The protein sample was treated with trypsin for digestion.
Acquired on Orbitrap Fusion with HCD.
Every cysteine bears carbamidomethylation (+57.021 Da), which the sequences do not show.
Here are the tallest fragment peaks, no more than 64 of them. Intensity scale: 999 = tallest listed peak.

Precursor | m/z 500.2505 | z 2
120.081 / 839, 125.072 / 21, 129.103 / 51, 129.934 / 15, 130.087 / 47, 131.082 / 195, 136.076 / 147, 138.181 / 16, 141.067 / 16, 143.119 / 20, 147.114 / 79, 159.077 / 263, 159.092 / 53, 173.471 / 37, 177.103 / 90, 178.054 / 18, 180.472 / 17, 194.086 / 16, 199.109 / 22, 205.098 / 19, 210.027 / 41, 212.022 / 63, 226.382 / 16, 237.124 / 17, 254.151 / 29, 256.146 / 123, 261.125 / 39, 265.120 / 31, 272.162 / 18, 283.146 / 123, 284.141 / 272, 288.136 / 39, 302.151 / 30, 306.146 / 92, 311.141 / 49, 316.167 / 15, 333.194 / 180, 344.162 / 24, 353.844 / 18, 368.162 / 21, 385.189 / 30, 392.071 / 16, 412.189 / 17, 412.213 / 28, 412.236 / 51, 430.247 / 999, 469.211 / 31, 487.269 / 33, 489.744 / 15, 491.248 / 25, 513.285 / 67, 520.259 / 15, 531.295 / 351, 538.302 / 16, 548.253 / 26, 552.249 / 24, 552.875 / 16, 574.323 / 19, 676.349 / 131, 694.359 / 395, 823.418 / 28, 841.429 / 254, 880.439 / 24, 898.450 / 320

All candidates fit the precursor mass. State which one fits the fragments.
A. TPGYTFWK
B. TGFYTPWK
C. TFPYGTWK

Pick B, TGFYTPWK. Matched b and y ion counts: 4 for A, 10 for B and 3 for C.

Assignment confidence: firm, 99%
Explained peaks:
  120.081 immonium F
  129.103 y1-H2O
  130.087 y1-NH3
  131.082 a2
  136.076 immonium Y
  141.067 b2-H2O
  147.114 y1
  159.077 b2
  159.092 immonium W
  177.103 internal GF-CO
  199.109 internal TP
  205.098 internal GF
  237.124 internal YT-CO
  256.146 internal PW-CO
  265.120 internal YT
  283.146 internal FY-CO
  284.141 internal PW
  288.136 b3-H2O
  306.146 b3
  311.141 internal FY
  316.167 y2-NH3
  333.194 y2
  368.162 internal GFY
  385.189 internal TPW
  412.189 internal FYT
  412.213 y6-H2O++
  412.236 y3-H2O
  430.247 y3
  469.211 b4
  491.248 p-H2O++
  513.285 y4-H2O
  531.295 y4
  548.253 internal YTPW
  552.249 b5-H2O
  676.349 y5-H2O
  694.359 y5
  823.418 y6-H2O
  841.429 y6
  880.439 y7-H2O
  898.450 y7